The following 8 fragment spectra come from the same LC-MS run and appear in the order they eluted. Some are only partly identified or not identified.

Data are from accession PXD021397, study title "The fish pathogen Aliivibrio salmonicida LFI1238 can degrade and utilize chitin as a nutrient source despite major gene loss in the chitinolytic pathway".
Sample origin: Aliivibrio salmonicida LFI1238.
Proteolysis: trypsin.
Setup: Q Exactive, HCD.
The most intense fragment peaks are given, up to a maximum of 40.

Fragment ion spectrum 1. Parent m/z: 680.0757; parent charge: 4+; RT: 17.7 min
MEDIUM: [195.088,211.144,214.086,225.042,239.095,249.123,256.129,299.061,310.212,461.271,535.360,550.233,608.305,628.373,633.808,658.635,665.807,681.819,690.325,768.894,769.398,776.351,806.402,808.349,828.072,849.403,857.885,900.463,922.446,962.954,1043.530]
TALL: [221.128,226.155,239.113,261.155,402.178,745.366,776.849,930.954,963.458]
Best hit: TATFM(+15.99)PKPLVGDNGSGM(+31.99)HVHMSLNK
Estimated probability: 0.25
Next best: TATFM(+15.99)PKPLVGDNGSGMHVHM(+31.99)SLNK - 0.15
Localization is not certain.
Observed mass: 2716.274 Da
Peak assignments (first sequence):
| m/z | ion |
|---|---|
| 261.155 | y2 |
| 963.458 | y18^2 13C |
| 808.349 | y15^2 |
| 256.129 | b3-H2O |
| 461.271 | y4 |
| 550.233 | b5-H2O |
| 962.954 | y18^2 |
| 857.885 | y16^2 |

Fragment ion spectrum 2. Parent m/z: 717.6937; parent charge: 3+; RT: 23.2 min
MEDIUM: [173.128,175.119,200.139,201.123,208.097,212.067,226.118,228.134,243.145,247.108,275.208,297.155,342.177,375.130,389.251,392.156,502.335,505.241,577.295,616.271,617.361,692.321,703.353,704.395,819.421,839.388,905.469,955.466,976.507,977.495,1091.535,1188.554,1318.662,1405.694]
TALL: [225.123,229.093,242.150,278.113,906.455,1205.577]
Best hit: LQYNNLSINNASN(+0.98)SDINKK
Estimated probability: 0.95
Next best: none
Explained intensity: 80%
Observed mass: 2150.059 Da
Peak assignments:
| m/z | ion |
|---|---|
| 242.150 | b2 |
| 278.113 | internal-YN |
| 225.123 | b2-NH3 |
| 906.455 | y8 |
| 1205.577 | y11 |
| 229.093 | internal-NN |
| 392.156 | internal-YNN |
| 1405.694 | y13 |
| 704.395 | y6 |
| 819.421 | y7 |
| 389.251 | y3 |
| 502.335 | y4 |
| 955.466 | y17^2 |
| 342.177 | internal-NNL |
| 1091.535 | y10 |
| 616.271 | b5-NH3 |
| 275.208 | y2 |
| 173.128 | internal-LS-CO |
| 228.134 | internal-NL |
| 977.495 | y9 |
| 1188.554 | y11-NH3 |
| 1318.662 | y12 |
| 201.123 | internal-LS |
| 243.145 | internal-NK |
| 617.361 | y5 |
| 703.353 | y13^2 |
| 200.139 | internal-NL-CO |
| 505.241 | internal-YNNL |

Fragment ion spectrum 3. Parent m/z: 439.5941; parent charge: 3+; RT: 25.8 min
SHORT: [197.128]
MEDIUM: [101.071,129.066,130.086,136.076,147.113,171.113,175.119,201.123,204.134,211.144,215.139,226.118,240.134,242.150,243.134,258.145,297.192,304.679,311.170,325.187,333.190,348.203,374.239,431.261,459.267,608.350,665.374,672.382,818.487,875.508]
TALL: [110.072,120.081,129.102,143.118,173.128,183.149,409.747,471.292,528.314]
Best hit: unidentified
Observed mass: 1315.760 Da

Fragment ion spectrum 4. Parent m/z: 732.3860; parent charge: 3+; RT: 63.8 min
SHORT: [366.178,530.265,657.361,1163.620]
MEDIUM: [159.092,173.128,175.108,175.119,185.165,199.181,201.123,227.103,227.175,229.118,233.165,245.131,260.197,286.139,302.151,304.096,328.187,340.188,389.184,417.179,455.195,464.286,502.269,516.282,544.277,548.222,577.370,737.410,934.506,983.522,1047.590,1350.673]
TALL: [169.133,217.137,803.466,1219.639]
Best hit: DLHISAPFAGTVGFIDFSLGK isolated at M+3
Estimated probability: 0.35
Next best: TTGSFEVSIQLHSEVFATLK isolated at M+1 - 0.10
Different peptides fit this precursor.
Observed mass: 2194.136 Da (M+3 peak)
Peak assignments (first sequence):
| m/z | ion |
|---|---|
| 201.123 | a2 |
| 983.522 | y9 |
| 229.118 | b2 |
| 366.178 | b3 |

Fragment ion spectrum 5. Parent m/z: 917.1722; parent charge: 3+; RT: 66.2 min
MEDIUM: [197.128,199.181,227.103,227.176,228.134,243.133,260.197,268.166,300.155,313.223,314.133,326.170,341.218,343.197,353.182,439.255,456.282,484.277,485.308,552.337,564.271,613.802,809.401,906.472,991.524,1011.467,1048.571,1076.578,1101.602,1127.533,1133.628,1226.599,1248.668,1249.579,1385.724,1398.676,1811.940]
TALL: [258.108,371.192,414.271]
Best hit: AGELLLGLGLPESLHFGLMSEVAPGLK isolated at M+1
Estimated probability: 0.90
Next best: none
Explained intensity: 72%
Observed mass: 2748.495 Da (M+1 peak)
Peak assignments:
| m/z | ion |
|---|---|
| 414.271 | y4 |
| 258.108 | b3 |
| 371.192 | b4 |
| 906.472 | y17^2 |
| 300.155 | internal-GEL |
| 484.277 | b5 |
| 228.134 | internal-GLG |
| 1248.668 | y12 |
| 341.218 | internal-LGLG |
| 485.308 | y5 |
| 1101.602 | y11 |
| 1811.940 | y17 |
| 991.524 | y19^2 |
| 1385.724 | y13 |
| 1076.578 | y21^2 |
| 243.133 | internal-EL |
| 456.282 | a5 |
| 227.176 | internal-LL |
| 314.133 | internal-PES |
| 260.197 | y2 |
| 343.197 | a4 |
| 268.166 | internal-GLP |
| 199.181 | internal-LL-CO |
| 227.103 | internal-PE |
| 353.182 | b4-H2O |

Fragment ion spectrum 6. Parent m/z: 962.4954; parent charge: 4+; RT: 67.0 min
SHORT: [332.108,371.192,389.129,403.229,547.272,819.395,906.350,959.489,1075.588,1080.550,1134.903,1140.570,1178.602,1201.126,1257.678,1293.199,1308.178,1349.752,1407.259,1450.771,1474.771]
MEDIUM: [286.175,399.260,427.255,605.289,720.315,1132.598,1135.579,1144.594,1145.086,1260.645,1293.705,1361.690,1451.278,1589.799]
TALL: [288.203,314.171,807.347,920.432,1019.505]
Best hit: AELIGSDEMSDIALLKLEEAKDLTQIVLSDSDDLR isolated at M+1
Estimated probability: 0.99
Next best: none
Explained intensity: 87%
Observed mass: 3845.952 Da (M+1 peak)
Peak assignments:
| m/z | ion |
|---|---|
| 314.171 | b3 |
| 288.203 | y2 |
| 1019.505 | y9 |
| 807.347 | y7 |
| 920.432 | y8 |
| 605.289 | y5 |
| 1361.690 | y12 |
| 1451.278 | y26^2 13C |
| 720.315 | y6 |
| 1145.086 | y20^2 13C |
| 1293.705 | y23^2 13C |
| 1260.645 | y11 |
| 1589.799 | y14 |
| 399.260 | a4 |
| 286.175 | a3 |
| 427.255 | b4 |
| 1144.594 | y20^2 |
| 1257.678 | y22^2 |
| 403.229 | y3 |
| 1474.771 | y13 |
| 1140.570 | y31^3 |
| 959.489 | y17^2 |
| 1450.771 | y26^2 |
| 1293.199 | y23^2 |
| 1407.259 | y25^2 |
| 332.108 | internal-SDE |
| 389.129 | internal-GSDE |
| 1080.550 | y19^2 |
| 1349.752 | y24^2 |

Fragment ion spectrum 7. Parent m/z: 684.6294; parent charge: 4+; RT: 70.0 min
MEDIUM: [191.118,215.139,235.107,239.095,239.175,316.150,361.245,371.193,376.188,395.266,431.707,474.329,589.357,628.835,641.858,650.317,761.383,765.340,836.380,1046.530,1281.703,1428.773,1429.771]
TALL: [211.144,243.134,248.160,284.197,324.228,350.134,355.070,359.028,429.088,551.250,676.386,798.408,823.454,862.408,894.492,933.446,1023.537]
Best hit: LAVLGAELAADKEFVALEAFSDLITK isolated at M+1
Estimated probability: 0.90
Next best: none
Explained intensity: 45%
Observed mass: 2734.488 Da (M+1 peak)
Peak assignments:
| m/z | ion |
|---|---|
| 248.160 | y2 |
| 676.386 | y6 |
| 823.454 | y7 |
| 284.197 | b3 |
| 894.492 | y8 |
| 1023.537 | y9 |
| 350.134 | internal-FSD |
| 1281.703 | b13 |
| 474.329 | y4 |
| 589.357 | y5 |
| 1429.771 | b14 13C |
| 371.193 | internal-LGAE |
| 376.188 | internal-EFV |
| 361.245 | y3 |
| 1428.773 | b14 |
| 316.150 | internal-SDL |

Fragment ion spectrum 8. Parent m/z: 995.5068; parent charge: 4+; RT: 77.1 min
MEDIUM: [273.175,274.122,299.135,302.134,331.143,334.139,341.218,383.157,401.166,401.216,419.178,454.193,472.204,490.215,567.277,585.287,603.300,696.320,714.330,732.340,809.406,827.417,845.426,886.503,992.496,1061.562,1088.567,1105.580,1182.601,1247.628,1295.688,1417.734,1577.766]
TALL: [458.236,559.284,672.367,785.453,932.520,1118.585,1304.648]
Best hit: STTEALELFLGN(+0.98)AGTAMRPLAAALC(+57.02)LGEGEFILTGEPR isolated at M+1
Estimated probability: 0.65
Next best: STTEALELFLGNAGTAMRPLAAALC(+57.02)LGEGEFILTGEPR isolated at M+2 - 0.20
The extra dalton could be deamidation or an isotope peak.
Observed mass: 3977.998 Da (M+1 peak)
Peak assignments (first sequence):
| m/z | ion |
|---|---|
| 672.367 | y6 |
| 559.284 | y5 |
| 458.236 | y4 |
| 1118.585 | y10 |
| 1304.648 | y12 |
| 932.520 | y8 |
| 785.453 | y7 |
| 1061.562 | y9 |
| 1247.628 | y11 |
| 401.216 | y3 |
| 1417.734 | y13 |
| 472.204 | b5-H2O |
| 302.134 | internal-TEA |
| 585.287 | b6-H2O |
| 845.426 | b8 |
| 490.215 | b5 |
| 714.330 | b7-H2O |
| 992.496 | b9 |
| 732.340 | b7 |
| 274.122 | internal-LC(+57.02) |
| 827.417 | b8-H2O |
| 1105.580 | b10 |
| 603.300 | b6 |
| 334.139 | internal-GEF |
| 401.166 | b4-H2O |
| 331.143 | internal-C(+57.02)LG |
| 419.178 | b4 |
| 1577.766 | b16 |